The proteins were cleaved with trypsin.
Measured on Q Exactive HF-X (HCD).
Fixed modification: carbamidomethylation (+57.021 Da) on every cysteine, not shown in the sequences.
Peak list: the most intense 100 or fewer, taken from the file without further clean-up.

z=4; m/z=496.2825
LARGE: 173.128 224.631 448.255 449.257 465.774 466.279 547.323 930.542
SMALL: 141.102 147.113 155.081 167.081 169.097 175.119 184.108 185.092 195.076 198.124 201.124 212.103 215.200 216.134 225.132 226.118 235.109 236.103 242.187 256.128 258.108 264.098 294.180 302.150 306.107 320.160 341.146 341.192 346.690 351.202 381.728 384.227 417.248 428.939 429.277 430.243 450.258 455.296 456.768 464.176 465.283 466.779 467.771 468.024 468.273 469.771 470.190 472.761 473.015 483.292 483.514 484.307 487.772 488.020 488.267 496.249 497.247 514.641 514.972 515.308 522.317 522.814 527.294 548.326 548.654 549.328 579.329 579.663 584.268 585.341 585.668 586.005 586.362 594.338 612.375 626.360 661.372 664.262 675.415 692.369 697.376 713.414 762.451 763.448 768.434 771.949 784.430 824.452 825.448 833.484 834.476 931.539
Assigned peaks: 147.11 y1; 294.18 y2; 351.20 y3; 448.26 y4; 224.63 y4++; 547.32 y5; 675.42 y6; 762.45 y7; 381.73 y7++; 833.48 y8; 417.25 y8++; 930.54 y9; 465.77 y9++; 522.32 y10++; 586.36 y11++; 428.94 y12+++; 514.64 y15+++; 467.77 y18++++; 212.10 b2; 430.24 y4-H2O; 456.77 y9-H2O++; 195.08 b2-NH3; 184.11 a2; 661.37 p+++; 141.10 int. PA-CO; 155.08 int. PG; 169.10 int. PA; 198.12 int. PQ-CO; 216.13 int. SK; 226.12 int. PQ; 242.19 int. IK; 256.13 int. PAS; 258.11 int. GAE; 302.15 int. PGF; 384.23 int. PASK; 483.29 int. PASKV; 584.27 int. PQTGAE; 225.13 y4++ M+1; 429.28 y12+++ M+1; 449.26 y4 M+1; 450.26 y4 M+2; 466.28 y9++ M+1; 466.78 y9++ M+2; 468.02 y18++++ M+1; 468.27 y18++++ M+2; 514.97 y15+++ M+1; 515.31 y15+++ M+2; 522.81 y10++ M+1; 763.45 y7 M+1; 931.54 y9 M+1
Top candidate: NPQTGAEIKIPASKVPGFK
Match confidence: 99%
Other contenders: none found
PTMs: none; Explained intensity: 67%; Bond coverage: 15 of 18; Observed mass: 1981.101 Da; Stretches of unproven order: Q3-T4, G5-E7